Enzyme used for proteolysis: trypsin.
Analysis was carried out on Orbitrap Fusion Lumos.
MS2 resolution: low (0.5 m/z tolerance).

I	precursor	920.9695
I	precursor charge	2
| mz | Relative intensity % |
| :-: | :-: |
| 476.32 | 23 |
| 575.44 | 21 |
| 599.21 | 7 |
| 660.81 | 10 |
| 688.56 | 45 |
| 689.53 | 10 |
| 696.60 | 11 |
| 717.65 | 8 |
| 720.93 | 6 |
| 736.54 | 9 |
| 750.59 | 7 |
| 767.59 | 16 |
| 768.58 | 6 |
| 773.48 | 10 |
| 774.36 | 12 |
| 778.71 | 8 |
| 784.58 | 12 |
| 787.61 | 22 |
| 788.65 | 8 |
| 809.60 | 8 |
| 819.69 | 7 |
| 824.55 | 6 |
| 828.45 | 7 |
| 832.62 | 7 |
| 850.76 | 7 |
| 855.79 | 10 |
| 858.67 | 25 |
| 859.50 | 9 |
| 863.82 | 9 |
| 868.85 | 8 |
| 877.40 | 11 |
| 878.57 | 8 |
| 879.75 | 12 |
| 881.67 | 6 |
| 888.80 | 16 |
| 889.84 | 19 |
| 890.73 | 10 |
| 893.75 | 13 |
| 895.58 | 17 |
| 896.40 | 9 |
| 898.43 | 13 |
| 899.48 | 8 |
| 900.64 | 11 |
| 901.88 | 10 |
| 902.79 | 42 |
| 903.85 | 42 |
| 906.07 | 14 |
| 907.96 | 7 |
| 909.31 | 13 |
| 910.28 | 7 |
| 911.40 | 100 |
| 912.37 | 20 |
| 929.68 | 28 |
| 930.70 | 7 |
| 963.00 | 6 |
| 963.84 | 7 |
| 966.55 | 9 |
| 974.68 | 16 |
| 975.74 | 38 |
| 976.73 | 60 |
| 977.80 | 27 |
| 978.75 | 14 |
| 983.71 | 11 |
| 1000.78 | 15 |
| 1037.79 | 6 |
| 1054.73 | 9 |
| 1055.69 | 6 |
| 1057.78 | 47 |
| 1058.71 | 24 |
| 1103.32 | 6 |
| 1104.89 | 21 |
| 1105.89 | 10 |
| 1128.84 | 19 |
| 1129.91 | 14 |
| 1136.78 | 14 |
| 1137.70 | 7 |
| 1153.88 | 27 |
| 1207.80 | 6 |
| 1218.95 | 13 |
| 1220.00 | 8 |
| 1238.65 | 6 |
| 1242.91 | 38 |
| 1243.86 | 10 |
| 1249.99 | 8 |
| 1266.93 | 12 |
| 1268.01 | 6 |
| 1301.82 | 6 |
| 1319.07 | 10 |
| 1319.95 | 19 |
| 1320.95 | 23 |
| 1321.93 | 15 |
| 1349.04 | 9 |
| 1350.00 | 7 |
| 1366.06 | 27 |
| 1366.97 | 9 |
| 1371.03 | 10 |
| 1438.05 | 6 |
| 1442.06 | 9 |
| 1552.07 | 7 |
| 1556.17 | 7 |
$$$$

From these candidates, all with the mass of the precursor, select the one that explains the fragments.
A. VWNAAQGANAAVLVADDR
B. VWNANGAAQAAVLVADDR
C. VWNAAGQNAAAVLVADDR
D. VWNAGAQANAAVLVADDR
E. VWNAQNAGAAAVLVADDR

(E)
Totals of matched b and y ions: 18 for A, 21 for B, 21 for C, 20 for D and 24 for E.

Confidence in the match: almost certain
Peak annotations:
476.32,y4
575.44,y5
688.56,y6
787.61,y7
858.67,y8
929.68,y9
1000.78,y10
1057.78,y11
1128.84,y12
1242.91,y13
1371.03,y14
1442.06,y15
778.71,y16++
784.58,b7
1054.73,b11
1153.88,b12
1266.93,b13
1552.07,b16
767.59,b7-NH3
824.55,b8-NH3
895.58,b9-NH3
966.55,b10-NH3
1037.79,b11-NH3
1136.78,b12-NH3
983.71,b10 or y10-NH3
689.53,y6 isotope
768.58,b7-NH3 isotope
788.65,y7 isotope
859.50,y8 isotope
896.40,b9-NH3 isotope
930.70,y9 isotope
1055.69,b11 isotope
1058.71,y11 isotope
1129.91,y12 isotope
1137.70,b12-NH3 isotope
1243.86,y13 isotope
1268.01,b13 isotope